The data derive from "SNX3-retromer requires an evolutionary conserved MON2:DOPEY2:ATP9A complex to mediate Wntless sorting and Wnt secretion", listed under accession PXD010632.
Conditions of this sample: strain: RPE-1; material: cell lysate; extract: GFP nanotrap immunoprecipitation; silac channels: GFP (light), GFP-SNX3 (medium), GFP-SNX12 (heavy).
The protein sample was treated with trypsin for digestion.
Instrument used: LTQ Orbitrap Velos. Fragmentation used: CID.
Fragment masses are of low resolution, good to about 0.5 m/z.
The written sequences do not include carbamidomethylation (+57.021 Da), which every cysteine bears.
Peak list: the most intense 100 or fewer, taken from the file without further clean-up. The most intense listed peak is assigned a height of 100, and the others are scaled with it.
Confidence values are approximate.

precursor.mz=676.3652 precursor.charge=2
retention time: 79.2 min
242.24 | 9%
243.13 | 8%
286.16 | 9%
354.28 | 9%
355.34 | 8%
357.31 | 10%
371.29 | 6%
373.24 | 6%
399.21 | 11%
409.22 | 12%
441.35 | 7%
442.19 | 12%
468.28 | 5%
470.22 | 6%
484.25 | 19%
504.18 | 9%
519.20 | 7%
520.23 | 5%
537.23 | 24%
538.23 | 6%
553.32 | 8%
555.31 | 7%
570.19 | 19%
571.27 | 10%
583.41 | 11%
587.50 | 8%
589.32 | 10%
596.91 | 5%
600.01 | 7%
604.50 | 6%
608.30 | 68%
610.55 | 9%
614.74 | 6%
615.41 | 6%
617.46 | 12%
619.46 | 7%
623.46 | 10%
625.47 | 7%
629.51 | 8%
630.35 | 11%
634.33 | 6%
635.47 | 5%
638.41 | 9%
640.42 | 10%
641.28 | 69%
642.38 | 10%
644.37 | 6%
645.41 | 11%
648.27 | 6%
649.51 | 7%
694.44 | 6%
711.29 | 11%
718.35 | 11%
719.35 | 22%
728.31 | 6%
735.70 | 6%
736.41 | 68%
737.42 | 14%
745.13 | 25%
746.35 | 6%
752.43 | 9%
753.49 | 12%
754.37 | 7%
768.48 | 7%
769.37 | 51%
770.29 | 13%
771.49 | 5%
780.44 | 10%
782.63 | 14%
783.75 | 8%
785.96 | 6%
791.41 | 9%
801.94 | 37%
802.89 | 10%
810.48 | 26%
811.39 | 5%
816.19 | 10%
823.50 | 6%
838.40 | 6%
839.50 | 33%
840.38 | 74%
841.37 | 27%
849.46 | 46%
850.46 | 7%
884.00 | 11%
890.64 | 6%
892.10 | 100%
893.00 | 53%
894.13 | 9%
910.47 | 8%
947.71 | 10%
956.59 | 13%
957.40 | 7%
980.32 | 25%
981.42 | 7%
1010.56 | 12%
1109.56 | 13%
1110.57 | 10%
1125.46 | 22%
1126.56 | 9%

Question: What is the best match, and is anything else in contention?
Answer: LLDGLAQAQAEGR[+10.0083] (confidence 0.99)

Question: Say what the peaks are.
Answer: 242.24 y2, 399.21 b4, 442.19 y4, 484.25 a5, 553.32 y5-17, 555.31 a6, 570.19 y5, 583.41 b6, 641.28 y6, 642.38 y6+i, 711.29 b7, 769.37 y7, 770.29 y7+i, 840.38 y8, 841.37 y8+i, 910.47 b9, 1010.56 y10, 1125.46 y11, 1126.56 y11+i